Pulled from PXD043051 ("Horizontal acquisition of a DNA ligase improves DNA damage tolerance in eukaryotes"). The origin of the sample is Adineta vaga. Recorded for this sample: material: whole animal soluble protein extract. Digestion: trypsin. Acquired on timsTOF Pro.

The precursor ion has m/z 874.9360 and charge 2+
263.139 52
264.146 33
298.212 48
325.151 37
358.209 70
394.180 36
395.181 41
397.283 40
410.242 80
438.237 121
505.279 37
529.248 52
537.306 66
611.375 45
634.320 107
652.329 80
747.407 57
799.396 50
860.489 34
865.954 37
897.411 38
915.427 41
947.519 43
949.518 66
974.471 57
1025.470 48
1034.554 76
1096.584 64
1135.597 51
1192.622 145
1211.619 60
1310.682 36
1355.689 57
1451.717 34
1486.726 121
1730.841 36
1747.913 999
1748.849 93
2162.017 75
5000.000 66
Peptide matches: {"YVMYGTSSLLSWDVK": "firm, 99%"}
Modified residues: none; Mass error: +4.8 ppm; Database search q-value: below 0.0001; Order not shown by the fragments: Y1-V2, S11-K15
Peaks accounted for:
263.139 52 b2
264.146 33 unassigned
298.212 48 unassigned
325.151 37 unassigned
358.209 70 unassigned
394.180 36 b3
395.181 41 unassigned
397.283 40 unassigned
410.242 80 unassigned
438.237 121 unassigned
505.279 37 unassigned
529.248 52 unassigned
537.306 66 unassigned
611.375 45 unassigned
634.320 107 y5
652.329 80 unassigned
747.407 57 y6
799.396 50 unassigned
860.489 34 y7
865.954 37 unassigned
897.411 38 unassigned
915.427 41 unassigned
947.519 43 y8
949.518 66 unassigned
974.471 57 unassigned
1025.470 48 unassigned
1034.554 76 y9
1096.584 64 unassigned
1135.597 51 y10
1192.622 145 y11
1211.619 60 unassigned
1310.682 36 unassigned
1355.689 57 y12
1451.717 34 unassigned
1486.726 121 y13
1730.841 36 unassigned
1747.913 999 unassigned
1748.849 93 precursor
2162.017 75 unassigned
5000.000 66 unassigned